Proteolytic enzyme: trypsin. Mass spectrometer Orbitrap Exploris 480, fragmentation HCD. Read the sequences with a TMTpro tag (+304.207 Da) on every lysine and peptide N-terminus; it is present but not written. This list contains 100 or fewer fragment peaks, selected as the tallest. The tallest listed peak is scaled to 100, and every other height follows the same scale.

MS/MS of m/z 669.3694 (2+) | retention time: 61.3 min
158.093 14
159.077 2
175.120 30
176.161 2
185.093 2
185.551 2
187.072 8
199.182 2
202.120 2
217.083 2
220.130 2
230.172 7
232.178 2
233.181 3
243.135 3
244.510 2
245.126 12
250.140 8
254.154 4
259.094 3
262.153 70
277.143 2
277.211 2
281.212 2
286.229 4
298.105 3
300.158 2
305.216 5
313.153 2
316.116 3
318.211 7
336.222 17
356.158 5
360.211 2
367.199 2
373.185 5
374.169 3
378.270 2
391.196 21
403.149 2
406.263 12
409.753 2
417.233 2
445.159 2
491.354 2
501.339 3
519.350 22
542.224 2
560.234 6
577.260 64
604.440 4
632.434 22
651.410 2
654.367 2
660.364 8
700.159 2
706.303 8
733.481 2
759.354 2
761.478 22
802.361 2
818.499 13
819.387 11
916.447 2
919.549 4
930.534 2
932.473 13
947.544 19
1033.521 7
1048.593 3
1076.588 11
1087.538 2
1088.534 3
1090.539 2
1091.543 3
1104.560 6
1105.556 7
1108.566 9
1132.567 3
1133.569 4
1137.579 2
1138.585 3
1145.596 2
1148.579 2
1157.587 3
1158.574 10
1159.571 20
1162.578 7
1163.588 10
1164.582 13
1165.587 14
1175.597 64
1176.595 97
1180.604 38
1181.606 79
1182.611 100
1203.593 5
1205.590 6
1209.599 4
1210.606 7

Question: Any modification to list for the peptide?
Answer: Negative.

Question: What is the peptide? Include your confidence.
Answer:
#1 TLLEGEESR 99%

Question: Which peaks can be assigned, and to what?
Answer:
m/z 262.153: y2
m/z 577.260: y5
m/z 175.120: y1
m/z 519.350: b2
m/z 761.478: b4
m/z 632.434: b3
m/z 391.196: y3
m/z 947.544: b6
m/z 158.093: y1-NH3
m/z 932.473: y8
m/z 818.499: b5
m/z 245.126: y2-NH3
m/z 406.263: b1
m/z 1076.588: b7
m/z 819.387: y7
m/z 660.364: precursor-H2O++
m/z 706.303: y6
m/z 560.234: y5-NH3
m/z 305.216: tag ion
m/z 373.185: y3-H2O
m/z 604.440: a3
m/z 919.549: a6
m/z 374.169: y3-NH3
m/z 501.339: b2-H2O
m/z 1048.593: a7
m/z 316.116: internal EGE
m/z 298.105: internal EGE-H2O
m/z 733.481: a4
m/z 491.354: a2
m/z 802.361: y7-NH3
m/z 403.149: internal GEES
m/z 300.158: internal LEG
m/z 445.159: internal EGEE
m/z 378.270: a1

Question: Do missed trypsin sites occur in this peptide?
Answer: Missed cleavages: none.

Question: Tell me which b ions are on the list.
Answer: b1, b2, b3, b4, b5, b6 and b7.